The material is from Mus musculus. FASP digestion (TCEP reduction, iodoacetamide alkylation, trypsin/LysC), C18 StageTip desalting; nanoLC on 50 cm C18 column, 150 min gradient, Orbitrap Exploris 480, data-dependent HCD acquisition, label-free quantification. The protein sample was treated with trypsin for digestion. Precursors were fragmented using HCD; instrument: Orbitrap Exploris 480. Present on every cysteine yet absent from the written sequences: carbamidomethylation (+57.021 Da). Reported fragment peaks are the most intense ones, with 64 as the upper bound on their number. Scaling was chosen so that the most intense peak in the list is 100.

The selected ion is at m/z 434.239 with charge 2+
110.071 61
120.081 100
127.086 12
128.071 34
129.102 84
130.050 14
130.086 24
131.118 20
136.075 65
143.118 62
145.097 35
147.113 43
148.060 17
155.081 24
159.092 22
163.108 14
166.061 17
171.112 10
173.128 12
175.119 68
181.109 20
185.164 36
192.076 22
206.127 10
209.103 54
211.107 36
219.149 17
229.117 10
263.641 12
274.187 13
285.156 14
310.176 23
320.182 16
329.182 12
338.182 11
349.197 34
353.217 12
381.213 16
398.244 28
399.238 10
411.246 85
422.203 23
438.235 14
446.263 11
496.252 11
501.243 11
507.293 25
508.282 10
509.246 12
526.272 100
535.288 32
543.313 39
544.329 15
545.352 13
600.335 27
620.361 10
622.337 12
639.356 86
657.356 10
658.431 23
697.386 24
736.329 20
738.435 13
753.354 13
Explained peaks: 175.119 -> y1+ +R; 274.187 -> y2+ +V; 411.246 -> y3+ +H; 526.272 -> y4+ +D; 263.641 -> y4++; 639.356 -> y5+ +I; 320.182 -> y5++; 130.050 -> b1+ +[Acetyl]-S; 229.117 -> b2+ +V; 509.246 -> y4-NH3+; 211.107 -> b2-H2O+; 110.071 -> imm H
ID: [Acetyl]-SVIDHVR, 99%
Mods: acetylation on the N-terminus | Calculated mass: 866.4610 Da | Share of listed intensity explained: 29% | Cleavages seen: 6 of 6 | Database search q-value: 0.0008